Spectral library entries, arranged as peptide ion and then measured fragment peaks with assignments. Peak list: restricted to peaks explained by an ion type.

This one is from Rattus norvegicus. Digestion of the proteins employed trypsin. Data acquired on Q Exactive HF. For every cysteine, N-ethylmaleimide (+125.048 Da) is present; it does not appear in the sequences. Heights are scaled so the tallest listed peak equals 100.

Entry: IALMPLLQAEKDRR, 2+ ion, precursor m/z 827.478
- 157.108 [6] (y1-H2O)
- 157.133 [9] (a2)
- 175.119 [68] (y1)
- 183.149 [7] (internal PL-CO)
- 185.128 [60] (b2)
- 211.144 [7] (internal PL)
- 298.212 [100] (b3)
- 313.208 [17] (y2-H2O)
- 314.194 [8] (y2-NH3)
- 316.169 [7] (internal ALM)
- 324.229 [8] (internal PLL)
- 331.219 [93] (y2)
- 446.246 [5] (y3)
- 452.284 [5] (internal PLLQ)
- 526.305 [6] (b5)
- 556.330 [5] (y4-H2O)
- 574.343 [11] (y4)
- 604.350 [5] (y10-H2O++)
- 604.840 [28] (y10-NH3++)
- 613.352 [74] (y10++)
- 639.387 [6] (b6)
- 670.361 [8] (y11-NH3++)
- 678.874 [25] (y11++)
- 735.413 [15] (y12++)
- 735.918 [19] (y12++ 13C)
- 770.935 [12] (y13++)
- 774.422 [4] (y6)
- 818.472 [32] (precursor-H2O++)
- 818.966 [58] (precursor-NH3++)
- 885.456 [10] (y7-NH3)
- 902.473 [4] (y7)
- 998.538 [8] (y8-NH3)
- 1207.696 [20] (y10-H2O)
- 1208.676 [51] (y10-NH3)
- 1225.702 [41] (y10)
- 1323.733 [35] (b12)
- 1479.841 [15] (b13)
Posterior probability: 0.99

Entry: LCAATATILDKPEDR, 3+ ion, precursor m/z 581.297
- 175.118 [100] (y1)
- 226.118 [20] (internal AAT-H2O)
- 244.128 [15] (internal AAT)
- 290.144 [30] (y2)
- 314.152 [75] (a2)
- 342.146 [24] (b2)
- 493.269 [11] (y8++)
- 516.238 [33] (y4)
- 543.790 [12] (y9++)
- 579.307 [13] (y10++)
- 629.833 [20] (y11++)
- 644.333 [58] (y5)
- 665.354 [14] (y12++)
- 700.871 [22] (y13++)
- 759.358 [36] (y6)
- 872.445 [49] (y7)
- 985.521 [21] (y8)
- 1086.575 [27] (y9)
- 1157.607 [13] (y10)
Posterior probability: 0.99

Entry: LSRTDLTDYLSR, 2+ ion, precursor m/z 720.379
- 112.087 [10] (imm(R-NH3))
- 136.075 [29] (imm(Y))
- 158.092 [11] (y1-NH3)
- 175.119 [61] (y1)
- 201.122 [13] (b2)
- 245.124 [24] (y2-NH3)
- 357.222 [13] (b3)
- 538.297 [100] (y4)
- 573.298 [40] (b5)
- 620.328 [16] (y10++)
- 711.370 [49] (precursor-H2O++)
- 711.872 [54] (precursor-NH3++)
- 754.371 [15] (y6)
- 867.459 [42] (y7)
- 902.456 [76] (b8)
- 982.485 [11] (y8)
- 1065.527 [23] (b9)
- 1066.515 [14] (y9-NH3)
- 1083.518 [28] (y9)
- 1178.608 [10] (b10)
- 1265.626 [11] (b11)
- 1309.643 [8] (y11-NH3)
Posterior probability: 0.99

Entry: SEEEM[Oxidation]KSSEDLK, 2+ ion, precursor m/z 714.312
- 102.056 [8] (imm(E))
- 129.102 [63] (y1-H2O)
- 130.086 [26] (y1-NH3)
- 147.113 [66] (y1)
- 189.087 [48] (a2)
- 217.082 [65] (b2)
- 242.185 [11] (y2-H2O)
- 259.092 [8] (internal EE)
- 260.197 [100] (y2)
- 346.123 [19] (b3)
- 375.220 [9] (y3)
- 475.167 [13] (b4)
- 606.273 [10] (y10++)
- 670.799 [9] (y11++)
- 678.335 [29] (y6)
- 806.432 [28] (y7)
- 889.467 [18] (y8-CH4SO)
- 953.457 [10] (y8)
- 1104.438 [26] (b10-CH4SO)
- 1147.544 [9] (y10-CH4SO)
- 1168.429 [17] (b10)
Posterior probability: 0.99